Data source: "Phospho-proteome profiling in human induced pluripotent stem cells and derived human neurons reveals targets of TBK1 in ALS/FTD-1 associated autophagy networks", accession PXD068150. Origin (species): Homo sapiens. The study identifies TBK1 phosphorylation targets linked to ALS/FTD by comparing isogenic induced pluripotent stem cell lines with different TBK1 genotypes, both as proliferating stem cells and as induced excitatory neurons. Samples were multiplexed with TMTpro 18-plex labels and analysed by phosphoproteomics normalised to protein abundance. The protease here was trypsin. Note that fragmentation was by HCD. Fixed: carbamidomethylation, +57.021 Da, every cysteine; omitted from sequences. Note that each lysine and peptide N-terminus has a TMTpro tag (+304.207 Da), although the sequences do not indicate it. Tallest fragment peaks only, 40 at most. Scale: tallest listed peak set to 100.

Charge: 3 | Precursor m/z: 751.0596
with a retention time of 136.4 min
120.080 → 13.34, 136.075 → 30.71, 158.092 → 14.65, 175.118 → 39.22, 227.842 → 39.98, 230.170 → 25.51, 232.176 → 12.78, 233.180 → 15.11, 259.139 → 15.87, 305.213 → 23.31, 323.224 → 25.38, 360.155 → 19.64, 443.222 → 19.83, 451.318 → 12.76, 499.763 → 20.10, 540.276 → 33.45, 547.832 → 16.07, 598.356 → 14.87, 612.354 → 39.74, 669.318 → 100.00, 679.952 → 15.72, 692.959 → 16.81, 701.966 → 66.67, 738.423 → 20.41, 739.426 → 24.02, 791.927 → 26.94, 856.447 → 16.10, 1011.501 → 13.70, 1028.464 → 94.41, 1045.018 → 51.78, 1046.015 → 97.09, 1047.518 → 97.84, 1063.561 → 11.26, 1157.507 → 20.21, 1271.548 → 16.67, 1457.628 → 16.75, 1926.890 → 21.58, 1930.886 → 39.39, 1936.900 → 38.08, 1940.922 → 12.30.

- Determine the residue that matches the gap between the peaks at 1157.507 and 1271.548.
  Difference 114.041, in line with asparagine (N) (residue mass 114.043).

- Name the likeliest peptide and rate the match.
  GKWNEPFDETYTR, probability 0.99

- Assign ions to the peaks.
  imm(F) (120.080), imm(Y) (136.075), y1-NH3 (158.092), y1 (175.118), y2-NH3 (259.139), tag ion (305.213), int. PFD (360.155), y4 (540.276), b4++ (547.832), b5++ (612.354), y5 (669.318), b8++ (791.927), b9++ (856.447), y8 (1028.464), y9 (1157.507), y10 (1271.548), y11 (1457.628)

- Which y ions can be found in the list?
  y1, y4, y5, y8, y9, y10 and y11.

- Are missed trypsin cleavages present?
  Missed after K2; count 1.